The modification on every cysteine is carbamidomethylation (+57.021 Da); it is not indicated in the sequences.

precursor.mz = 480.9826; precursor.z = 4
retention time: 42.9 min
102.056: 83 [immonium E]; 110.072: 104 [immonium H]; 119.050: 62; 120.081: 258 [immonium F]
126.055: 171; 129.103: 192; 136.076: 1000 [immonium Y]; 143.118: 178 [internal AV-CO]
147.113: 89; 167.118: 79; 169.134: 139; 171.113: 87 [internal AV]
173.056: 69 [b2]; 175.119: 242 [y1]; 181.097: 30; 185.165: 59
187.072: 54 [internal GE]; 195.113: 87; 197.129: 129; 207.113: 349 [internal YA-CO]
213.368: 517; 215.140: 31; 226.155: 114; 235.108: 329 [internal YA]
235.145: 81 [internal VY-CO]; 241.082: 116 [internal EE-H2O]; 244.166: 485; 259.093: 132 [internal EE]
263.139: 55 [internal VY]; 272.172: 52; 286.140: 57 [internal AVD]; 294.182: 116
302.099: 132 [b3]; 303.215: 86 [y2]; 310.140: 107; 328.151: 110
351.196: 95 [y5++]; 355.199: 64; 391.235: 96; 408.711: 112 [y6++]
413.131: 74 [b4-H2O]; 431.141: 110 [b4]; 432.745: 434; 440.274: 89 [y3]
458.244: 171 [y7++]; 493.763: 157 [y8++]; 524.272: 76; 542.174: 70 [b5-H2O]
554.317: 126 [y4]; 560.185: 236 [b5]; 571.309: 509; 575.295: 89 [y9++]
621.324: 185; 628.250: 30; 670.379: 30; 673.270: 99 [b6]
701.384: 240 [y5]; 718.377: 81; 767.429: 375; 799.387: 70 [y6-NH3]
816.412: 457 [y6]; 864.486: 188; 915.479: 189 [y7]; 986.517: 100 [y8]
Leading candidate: DGEEEIVYAVDFNHKR
Chance of being right: 0.99
Modified residues: none
Precursor error: -0.0 ppm
Protein match: Cleavage and polyadenylation specificity factor subunit 2 (CPSF2, Q9P2I0)

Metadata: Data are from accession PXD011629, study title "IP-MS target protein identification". Sample conditions: material: SDS-PAGE gel band of immunoprecipitate; treatment: immunoprecipitation with monoclonal antibody; extract: antibody pull-down, in-gel digest. The peptides result from digestion with trypsin. The method of fragmentation was HCD.